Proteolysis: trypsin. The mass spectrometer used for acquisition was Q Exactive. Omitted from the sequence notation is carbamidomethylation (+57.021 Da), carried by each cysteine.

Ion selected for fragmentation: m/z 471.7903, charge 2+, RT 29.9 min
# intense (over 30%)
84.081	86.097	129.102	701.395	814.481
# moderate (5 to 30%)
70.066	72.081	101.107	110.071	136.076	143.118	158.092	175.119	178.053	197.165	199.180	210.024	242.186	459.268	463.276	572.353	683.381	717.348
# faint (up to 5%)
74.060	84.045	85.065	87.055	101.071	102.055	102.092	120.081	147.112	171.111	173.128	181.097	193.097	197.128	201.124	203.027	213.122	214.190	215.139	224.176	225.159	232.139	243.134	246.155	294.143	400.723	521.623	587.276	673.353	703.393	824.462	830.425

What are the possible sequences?
KIELQVGR (high)

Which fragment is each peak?
175.119 -> y1 +R; 232.139 -> y2 +G; 459.268 -> y4 +QV; 572.353 -> y5 +L; 701.395 -> y6 +E; 814.481 -> y7 +I; 242.186 -> b2 +KI; 158.092 -> y1-NH3; 683.381 -> y6-H2O; 224.176 -> b2-H2O; 225.159 -> b2-NH3; 101.107 -> a1; 214.190 -> a2; 463.276 -> precursor-NH3^2; 215.139 -> internal IE-CO; 243.134 -> internal IE; 72.081 -> immonium V; 84.045 -> immonium E-H2O; 84.081 -> immonium K-NH3; 86.097 -> immonium L/I; 101.071 -> immonium Q; 102.055 -> immonium E

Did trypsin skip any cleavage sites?
No cut occurred after K1, so the count is 1.

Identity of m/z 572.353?
At m/z 572.353: y5, corresponding to the last 5 residues (LQVGR), charge 1+.